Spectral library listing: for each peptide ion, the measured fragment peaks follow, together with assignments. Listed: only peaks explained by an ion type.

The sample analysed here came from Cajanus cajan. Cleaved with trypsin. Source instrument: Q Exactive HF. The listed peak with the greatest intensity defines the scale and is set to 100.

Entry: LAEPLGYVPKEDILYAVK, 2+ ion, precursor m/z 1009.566
    130.09:13 [y1-NH3]
    136.08:18 [Y immonium]
    147.11:11 [y1]
    157.13:18 [a2]
    183.15:21 [int. PL-CO]
    185.13:33 [b2]
    211.14:17 [int. PL]
    226.16:6 [int. PK]
    246.18:13 [y2]
    268.17:25 [int. PLG]
    314.17:7 [b3]
    317.22:10 [y3]
    431.23:33 [int. PLGY]
    480.28:17 [y4]
    530.30:21 [int. PLGYV]
    583.31:15 [int. PKEDI]
    588.34:12 [y10^2]
    593.37:11 [y5]
    696.39:27 [int. PKEDIL]
    706.45:7 [y6]
    744.39:6 [b7]
    843.46:6 [b8]
    852.98:27 [y15^2]
    950.52:7 [y8]
    1175.67:100 [y10]
    1274.74:15 [y11]
    1494.81:19 [y13]
    1704.95:6 [y15]
Estimated probability: 99%

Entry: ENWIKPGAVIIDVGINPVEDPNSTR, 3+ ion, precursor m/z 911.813
    159.09:5 [W immonium]
    169.13:8 [int. PV-CO]
    197.13:4 [int. PV]
    226.12:4 [int. PGA]
    229.12:5 [int. ID]
    244.09:13 [b2]
    325.19:5 [int. INP]
    342.20:5 [int. IID]
    412.16:4 [b3-H2O]
    430.17:19 [b3]
    438.27:4 [int. PGAVI]
    441.20:4 [int. PVED]
    507.75:9 [y9^2]
    543.26:5 [b4]
    564.77:4 [y10^2]
    574.29:100 [y5]
    689.32:11 [y6]
    818.37:16 [y7]
    917.43:5 [y8]
    977.53:5 [b9-H2O]
    995.53:12 [b9]
    1014.49:69 [y9]
    1108.61:11 [b10]
    1128.53:33 [y10]
    1298.63:17 [y12]
    1336.73:8 [b12]
    1492.81:4 [b14]
Estimated probability: 99%

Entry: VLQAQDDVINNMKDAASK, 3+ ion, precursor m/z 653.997
    130.09:48 [y1-NH3]
    147.11:67 [y1]
    185.16:100 [a2]
    213.16:52 [b2]
    234.14:45 [y2]
    341.22:42 [b3]
    376.22:22 [y4]
    491.25:25 [y5]
    619.34:44 [y6]
    710.84:22 [y13^2]
    865.91:47 [y16-NH3^2]
    978.47:60 [y9]
    1091.55:68 [y10]
    1420.67:41 [y13]
Estimated probability: 99%

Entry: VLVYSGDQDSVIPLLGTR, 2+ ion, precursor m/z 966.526
    136.08:21 [Y immonium]
    175.12:12 [y1]
    185.17:18 [a2]
    213.16:49 [b2]
    312.23:16 [b3]
    333.19:7 [y3]
    601.33:13 [b6-H2O]
    656.41:100 [y6]
    769.49:19 [y7]
    868.56:7 [y8]
    955.59:35 [y9]
    1064.49:5 [b10]
    1070.62:18 [y10]
    1198.68:6 [y11]
    1313.71:5 [y12]
    1370.72:22 [y13]
    1457.76:46 [y14]
    1620.81:26 [y15]
Estimated probability: 99%